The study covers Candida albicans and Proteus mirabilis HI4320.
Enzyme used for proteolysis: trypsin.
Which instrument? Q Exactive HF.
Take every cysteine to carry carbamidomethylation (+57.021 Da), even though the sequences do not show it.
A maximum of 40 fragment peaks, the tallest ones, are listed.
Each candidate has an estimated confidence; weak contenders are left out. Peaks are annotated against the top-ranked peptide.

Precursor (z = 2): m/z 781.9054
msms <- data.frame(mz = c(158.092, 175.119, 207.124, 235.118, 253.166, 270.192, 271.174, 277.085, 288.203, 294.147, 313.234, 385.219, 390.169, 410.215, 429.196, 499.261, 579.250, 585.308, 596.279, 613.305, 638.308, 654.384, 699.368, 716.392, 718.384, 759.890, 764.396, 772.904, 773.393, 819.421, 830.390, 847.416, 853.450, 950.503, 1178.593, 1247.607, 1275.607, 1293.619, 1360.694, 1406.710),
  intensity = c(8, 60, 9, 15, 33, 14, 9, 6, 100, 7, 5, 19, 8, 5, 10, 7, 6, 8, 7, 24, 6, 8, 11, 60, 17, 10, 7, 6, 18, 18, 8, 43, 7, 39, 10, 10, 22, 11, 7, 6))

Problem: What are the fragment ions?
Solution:
175.12	y(1)
288.20	y(2)
716.39	y(6)
853.45	y(7)
950.50	y(8)
1178.59	y(10)
1293.62	y(11)
270.19	b(2)
385.22	b(3)
499.26	b(4)
613.31	b(5)
847.42	b(7)
1275.61	b(11)
638.31	b(11)++
158.09	y(1)-NH3
271.17	y(2)-NH3
699.37	y(6)-NH3
253.17	b(2)-NH3
596.28	b(5)-NH3
830.39	b(7)-NH3
585.31	a(5)
819.42	a(7)
1247.61	a(11)
772.90	parent-H2O++
773.39	parent-NH3++
207.12	PH-CO internal
235.12	PH internal
429.20	PTTE internal

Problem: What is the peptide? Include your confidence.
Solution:
1. LRDNNPHPTTELR [99%]

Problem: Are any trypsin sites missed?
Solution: Total missed: 1 (after R2).